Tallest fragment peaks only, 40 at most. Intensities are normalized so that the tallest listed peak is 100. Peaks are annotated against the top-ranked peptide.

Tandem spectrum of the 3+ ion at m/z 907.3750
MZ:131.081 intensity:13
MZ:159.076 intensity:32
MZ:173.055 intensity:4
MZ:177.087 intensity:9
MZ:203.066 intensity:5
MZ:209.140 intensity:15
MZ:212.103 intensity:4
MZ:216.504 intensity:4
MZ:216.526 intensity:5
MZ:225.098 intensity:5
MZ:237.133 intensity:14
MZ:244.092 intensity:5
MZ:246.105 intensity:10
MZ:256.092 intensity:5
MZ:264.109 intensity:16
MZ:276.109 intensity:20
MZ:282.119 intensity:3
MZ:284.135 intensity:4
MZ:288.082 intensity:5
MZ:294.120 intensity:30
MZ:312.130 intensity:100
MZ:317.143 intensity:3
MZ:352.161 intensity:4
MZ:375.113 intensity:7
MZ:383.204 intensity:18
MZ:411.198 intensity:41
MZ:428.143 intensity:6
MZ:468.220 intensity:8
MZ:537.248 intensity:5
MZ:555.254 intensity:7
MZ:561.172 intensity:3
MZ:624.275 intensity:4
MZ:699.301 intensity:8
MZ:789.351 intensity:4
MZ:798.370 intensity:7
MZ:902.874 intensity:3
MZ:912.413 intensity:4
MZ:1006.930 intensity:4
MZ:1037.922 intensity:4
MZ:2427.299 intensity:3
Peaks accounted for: 177.087 [y2+ +AS] | 312.130 [b3+ +SSH] | 411.198 [b4+ +V] | 468.220 [b5+ +G] | 555.254 [b6+ +S] | 699.301 [b8+ +SG] | 798.370 [b9+ +V] | 912.413 [b10+ +N] | 789.351 [b16++] | 159.076 [y2-H2O+] | 246.105 [y3-H2O+] | 317.143 [y4-H2O+] | 294.120 [b3-H2O+] | 537.248 [b6-H2O+] | 624.275 [b7-H2O+] | 284.135 [a3+] | 383.204 [a4+] | 173.055 [internal DG] | 203.066 [internal DS] | 209.140 [internal HV-CO] | 225.098 [internal SH] | 237.133 [internal HV] | 244.092 [internal GDA] | 288.082 [internal DGD] | 375.113 [internal DSDG]
Possible identities: {"SSHVGSSGVNAGHRDEM(+15.99)TADSDGDASAS": "probable, 90%"}
Bond coverage: 9 of 27
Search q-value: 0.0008
Residues whose order the peaks leave open: S1-H3, S7-G8, A11-E16, M17-S26, A27-S28

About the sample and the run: Conditions of this sample: material: conidial surface peptides (trypsin shaving); medium: potato dextrose agar. Cleaved with trypsin. For these measurements the instrument was Q Exactive HF.